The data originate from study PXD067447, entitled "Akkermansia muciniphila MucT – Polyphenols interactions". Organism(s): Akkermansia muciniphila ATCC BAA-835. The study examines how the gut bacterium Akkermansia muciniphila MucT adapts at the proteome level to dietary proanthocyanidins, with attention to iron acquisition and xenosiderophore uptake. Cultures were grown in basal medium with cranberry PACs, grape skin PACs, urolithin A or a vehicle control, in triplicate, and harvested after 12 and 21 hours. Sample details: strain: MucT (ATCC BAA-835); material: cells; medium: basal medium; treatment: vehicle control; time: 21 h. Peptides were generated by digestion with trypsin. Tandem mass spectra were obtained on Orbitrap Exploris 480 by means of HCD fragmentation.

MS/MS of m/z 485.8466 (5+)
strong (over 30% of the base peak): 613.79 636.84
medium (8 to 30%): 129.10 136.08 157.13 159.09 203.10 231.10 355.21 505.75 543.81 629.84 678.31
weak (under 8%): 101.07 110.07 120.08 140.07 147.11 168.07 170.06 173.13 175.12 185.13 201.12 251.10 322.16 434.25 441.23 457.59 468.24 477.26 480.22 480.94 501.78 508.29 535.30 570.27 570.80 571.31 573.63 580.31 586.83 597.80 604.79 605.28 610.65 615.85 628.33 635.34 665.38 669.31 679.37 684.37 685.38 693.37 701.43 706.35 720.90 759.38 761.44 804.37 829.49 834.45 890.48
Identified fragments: 101.07 is imm Q | 110.07 is imm H | 129.10 is y1-H2O | 136.08 is imm Y | 147.11 is y1 | 159.09 is imm W | 322.16 is a2 | 434.25 is y3 | 480.94 is y12³⁺ | 505.75 is y8-NH3²⁺ | 535.30 is y13³⁺ | 573.63 is y14³⁺ | 685.38 is y11²⁺ | 720.90 is y12²⁺ | 761.44 is y6 | 890.48 is y7
Leading candidate: WYATGQDYATKLHEDLVMRK (90%)
Mods: none
Formula: C109H165N29O32S
Error: +2.9 ppm
Matched intensity: 19%
Cleavages seen: 8 of 19
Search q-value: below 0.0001
Source protein: Small ribosomal subunit protein uS3 (rpsC, B2UMT3)
Protein positions: 22-41
Precursor neutral mass: 2424.197 Da